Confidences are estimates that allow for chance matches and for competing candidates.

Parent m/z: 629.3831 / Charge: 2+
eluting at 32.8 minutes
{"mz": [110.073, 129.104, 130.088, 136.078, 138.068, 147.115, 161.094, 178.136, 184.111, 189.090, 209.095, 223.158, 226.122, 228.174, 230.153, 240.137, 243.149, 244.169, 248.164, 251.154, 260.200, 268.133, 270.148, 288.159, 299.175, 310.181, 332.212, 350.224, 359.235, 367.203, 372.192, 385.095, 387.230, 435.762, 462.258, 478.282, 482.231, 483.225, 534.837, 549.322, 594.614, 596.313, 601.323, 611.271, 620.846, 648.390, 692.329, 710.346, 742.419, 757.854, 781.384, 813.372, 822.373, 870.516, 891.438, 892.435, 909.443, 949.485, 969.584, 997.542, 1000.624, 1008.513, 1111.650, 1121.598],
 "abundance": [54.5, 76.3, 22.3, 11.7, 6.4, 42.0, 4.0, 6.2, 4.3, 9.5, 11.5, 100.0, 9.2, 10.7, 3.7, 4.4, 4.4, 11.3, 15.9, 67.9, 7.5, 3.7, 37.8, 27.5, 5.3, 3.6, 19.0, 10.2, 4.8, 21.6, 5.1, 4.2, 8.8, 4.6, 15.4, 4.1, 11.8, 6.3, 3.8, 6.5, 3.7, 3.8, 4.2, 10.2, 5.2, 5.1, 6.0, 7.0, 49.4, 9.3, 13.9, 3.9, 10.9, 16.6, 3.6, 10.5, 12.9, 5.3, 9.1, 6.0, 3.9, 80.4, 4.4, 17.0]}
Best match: KEVLKDGDLIK
Certainty: low
Assigned peaks:
130.088: y1-NH3
147.115: y1
230.153: a2
240.137: b2-H2O
260.200: y2
1111.650: b10

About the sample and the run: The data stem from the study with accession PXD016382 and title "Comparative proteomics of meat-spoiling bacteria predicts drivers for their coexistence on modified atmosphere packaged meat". Sample details: material: bacterial cells; medium: meat simulation medium; time: exponential growth phase. Digestion of the proteins employed trypsin. How were the spectra acquired? On Q Exactive HF-X, using HCD.